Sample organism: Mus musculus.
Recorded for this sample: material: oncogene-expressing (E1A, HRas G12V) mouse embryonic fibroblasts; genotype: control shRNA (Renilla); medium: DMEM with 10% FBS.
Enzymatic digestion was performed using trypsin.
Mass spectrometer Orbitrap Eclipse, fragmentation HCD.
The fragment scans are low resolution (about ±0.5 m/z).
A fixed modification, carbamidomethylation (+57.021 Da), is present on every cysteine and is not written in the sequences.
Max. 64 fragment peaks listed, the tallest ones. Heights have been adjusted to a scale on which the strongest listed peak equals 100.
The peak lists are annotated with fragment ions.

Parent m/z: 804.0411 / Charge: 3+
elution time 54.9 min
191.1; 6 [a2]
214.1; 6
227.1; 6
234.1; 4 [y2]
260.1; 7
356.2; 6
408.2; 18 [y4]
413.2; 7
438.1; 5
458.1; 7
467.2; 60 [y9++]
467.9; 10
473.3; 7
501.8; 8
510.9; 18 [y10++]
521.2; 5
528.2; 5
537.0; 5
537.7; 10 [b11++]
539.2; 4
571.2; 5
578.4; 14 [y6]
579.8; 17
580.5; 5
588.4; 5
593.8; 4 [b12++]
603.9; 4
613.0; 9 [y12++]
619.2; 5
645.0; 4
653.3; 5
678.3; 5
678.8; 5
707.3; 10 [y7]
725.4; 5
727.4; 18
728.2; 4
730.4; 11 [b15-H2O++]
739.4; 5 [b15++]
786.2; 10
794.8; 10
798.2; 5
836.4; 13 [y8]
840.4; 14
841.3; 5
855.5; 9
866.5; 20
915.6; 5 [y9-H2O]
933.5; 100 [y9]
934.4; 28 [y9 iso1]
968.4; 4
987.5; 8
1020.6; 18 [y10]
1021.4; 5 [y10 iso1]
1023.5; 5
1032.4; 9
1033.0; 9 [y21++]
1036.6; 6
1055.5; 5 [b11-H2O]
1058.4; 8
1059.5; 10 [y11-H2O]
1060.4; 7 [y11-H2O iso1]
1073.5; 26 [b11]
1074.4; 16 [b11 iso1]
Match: SMKPPGGESSDLFGSPEEGISSSK
Assignment confidence: 0.99
PTMs: none | Explained intensity: 58% | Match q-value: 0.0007 | Source protein: Jupiter microtubule associated homolog 2 (Jpt2, Q6PGH2) | Location: 16-39 | Order not shown by the fragments: S1-K3, P4-D11, F13-G14, G19-I20, S23-K24